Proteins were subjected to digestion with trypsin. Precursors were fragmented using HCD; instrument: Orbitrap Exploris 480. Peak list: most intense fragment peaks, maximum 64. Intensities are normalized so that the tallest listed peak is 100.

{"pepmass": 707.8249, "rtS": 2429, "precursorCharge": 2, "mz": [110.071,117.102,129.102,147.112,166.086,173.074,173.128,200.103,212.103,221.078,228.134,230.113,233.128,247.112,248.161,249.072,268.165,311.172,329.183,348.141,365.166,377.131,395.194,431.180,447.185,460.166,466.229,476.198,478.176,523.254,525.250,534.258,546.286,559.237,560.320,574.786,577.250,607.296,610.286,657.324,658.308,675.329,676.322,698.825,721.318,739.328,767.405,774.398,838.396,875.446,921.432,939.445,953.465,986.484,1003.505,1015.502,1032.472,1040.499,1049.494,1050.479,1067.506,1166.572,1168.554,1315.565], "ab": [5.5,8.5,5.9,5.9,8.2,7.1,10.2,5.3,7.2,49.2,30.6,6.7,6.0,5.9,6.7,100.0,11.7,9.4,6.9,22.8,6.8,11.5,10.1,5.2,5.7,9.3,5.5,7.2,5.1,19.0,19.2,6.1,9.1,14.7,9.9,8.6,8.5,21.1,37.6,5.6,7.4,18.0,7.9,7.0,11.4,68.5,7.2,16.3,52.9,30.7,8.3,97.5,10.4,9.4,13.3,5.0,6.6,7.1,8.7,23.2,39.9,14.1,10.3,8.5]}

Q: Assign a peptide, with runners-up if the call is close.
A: VC(mmts)VQTVESGAM(ox)TK [secure]

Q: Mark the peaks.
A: 129.102 is y1-H2O, 147.112 is y1, 212.103 is int QT-H2O, 221.078 is a2, 228.134 is int VQ, 230.113 is int QT, 248.161 is y2, 249.072 is b2, 311.172 is int VQT-H2O, 329.183 is int VQT, 348.141 is b3, 377.131 is int C(mmts)VQ, 395.194 is y3, 466.229 is y4, 476.198 is b4, 478.176 is int C(mmts)VQT, 523.254 is y5, 525.250 is y10-H2O++, 534.258 is y10++, 546.286 is y6-CH4SO, 559.237 is b5-H2O, 574.786 is y11-H2O++, 577.250 is b5, 610.286 is y6, 658.308 is b6-H2O, 675.329 is y7-CH4SO, 676.322 is b6, 698.825 is p-H2O++, 721.318 is y7-H2O, 739.328 is y7, 774.398 is y8-CH4SO, 838.396 is y8, 875.446 is y9-CH4SO, 921.432 is y9-H2O, 939.445 is y9, 1003.505 is y10-CH4SO, 1049.494 is y10-H2O, 1050.479 is y10-NH3, 1067.506 is y10, 1166.572 is y11, 1315.565 is y12

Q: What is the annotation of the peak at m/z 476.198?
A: m/z 476.198 = b4; the first 4 residues (VCVQ), charge 1+.

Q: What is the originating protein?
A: Isocitrate dehydrogenase [NADP], mitochondrial (Idh2, P56574), residues 401 to 413; the same sequence is also encoded elsewhere (other genes: 1).

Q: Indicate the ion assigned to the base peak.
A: m/z 249.072 corresponds to b2, i.e. the first 2 residues (VC), charge 1+.